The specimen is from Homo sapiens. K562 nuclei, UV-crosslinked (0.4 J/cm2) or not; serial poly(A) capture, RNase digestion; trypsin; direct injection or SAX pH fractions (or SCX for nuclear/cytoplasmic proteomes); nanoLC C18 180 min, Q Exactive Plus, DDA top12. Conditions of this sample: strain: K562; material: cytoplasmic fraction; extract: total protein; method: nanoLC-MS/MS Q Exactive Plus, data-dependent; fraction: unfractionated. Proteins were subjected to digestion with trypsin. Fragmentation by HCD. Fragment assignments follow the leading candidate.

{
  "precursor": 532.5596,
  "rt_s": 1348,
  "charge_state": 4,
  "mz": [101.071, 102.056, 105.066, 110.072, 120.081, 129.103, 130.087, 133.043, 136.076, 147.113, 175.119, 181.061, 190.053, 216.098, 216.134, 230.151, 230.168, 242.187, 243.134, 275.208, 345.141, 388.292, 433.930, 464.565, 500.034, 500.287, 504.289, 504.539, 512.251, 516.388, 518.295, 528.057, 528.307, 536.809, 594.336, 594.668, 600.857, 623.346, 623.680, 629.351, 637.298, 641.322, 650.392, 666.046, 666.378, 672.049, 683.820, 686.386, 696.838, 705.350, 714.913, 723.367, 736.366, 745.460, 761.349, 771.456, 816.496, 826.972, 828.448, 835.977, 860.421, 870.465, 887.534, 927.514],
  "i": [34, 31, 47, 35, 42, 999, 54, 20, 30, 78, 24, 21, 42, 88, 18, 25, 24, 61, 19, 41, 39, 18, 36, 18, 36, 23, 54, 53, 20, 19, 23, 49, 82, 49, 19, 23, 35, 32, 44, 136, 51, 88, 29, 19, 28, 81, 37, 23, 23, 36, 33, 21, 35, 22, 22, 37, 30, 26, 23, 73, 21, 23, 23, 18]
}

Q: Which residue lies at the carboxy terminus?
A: K = lysine.

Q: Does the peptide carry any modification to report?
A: None to report.

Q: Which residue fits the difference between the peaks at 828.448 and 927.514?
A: The spacing comes out at 99.066. That corresponds to valine (V), residue mass 99.068.

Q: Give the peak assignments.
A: 101.071 = immonium Q | 102.056 = immonium E | 129.103 = y1-H2O | 130.087 = y1-NH3 | 147.113 = y1 | 242.187 = b2 | 275.208 = y2 | 345.141 = internal-SQE | 388.292 = y3 | 433.930 = y12^3 | 504.289 = y18^4 | 504.539 = y18^4 iso1 | 516.388 = y4 | 528.057 = prec-H2O^4 | 528.307 = b9^2 | 536.809 = y10^2 | 600.857 = y11^2 | 629.351 = y17^3 | 650.392 = y12^2 | 672.049 = y18^3 | 714.913 = y13^2 | 745.460 = y6 | 771.456 = y14^2 | 816.496 = y7 | 826.972 = y15-H2O^2 | 828.448 = b7 | 835.977 = y15^2 | 870.465 = b16^2 | 887.534 = y8 | 927.514 = b8

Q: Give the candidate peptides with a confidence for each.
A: IKSQELEVKNAAANDKLKK
Chance of being right: 0.99